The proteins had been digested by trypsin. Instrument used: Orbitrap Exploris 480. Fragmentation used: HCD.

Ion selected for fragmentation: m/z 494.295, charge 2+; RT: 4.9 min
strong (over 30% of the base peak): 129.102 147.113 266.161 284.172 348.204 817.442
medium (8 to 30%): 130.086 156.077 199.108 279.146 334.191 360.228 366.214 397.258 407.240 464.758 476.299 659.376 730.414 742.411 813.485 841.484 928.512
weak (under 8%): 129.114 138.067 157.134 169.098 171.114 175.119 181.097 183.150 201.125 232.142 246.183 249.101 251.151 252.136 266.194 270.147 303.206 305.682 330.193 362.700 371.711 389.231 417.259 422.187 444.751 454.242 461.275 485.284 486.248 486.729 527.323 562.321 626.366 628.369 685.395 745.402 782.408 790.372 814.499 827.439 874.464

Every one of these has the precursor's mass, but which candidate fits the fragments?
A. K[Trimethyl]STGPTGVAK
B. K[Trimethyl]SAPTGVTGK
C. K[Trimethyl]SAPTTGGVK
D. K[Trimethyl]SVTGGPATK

Chosen: C (K[Trimethyl]SAPTTGGVK). The counts of b and y ions that match are 4 for A, 9 for B, 16 for C and 4 for D.

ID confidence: 90%
Ions assigned: 147.113 = y(1) +K, 246.183 = y(2) +V, 303.206 = y(3) +G, 360.228 = y(4) +G, 461.275 = y(5) +T, 562.321 = y(6) +T, 659.376 = y(7) +P, 330.193 = y(7)²⁺, 730.414 = y(8) +A, 817.442 = y(9) +S, 527.323 = b(5), 628.369 = b(6) +T, 685.395 = b(7) +G, 742.411 = b(8) +G, 371.711 = b(8)²⁺, 841.484 = b(9) +V, 129.102 = y(1)-H2O, 130.086 = y(1)-NH3, 305.682 = b(6)-H2O²⁺, 334.191 = b(7)-H2O²⁺, 362.700 = b(8)-H2O²⁺, 813.485 = a(9), 252.136 = internal APT-H2O, 270.147 = internal APT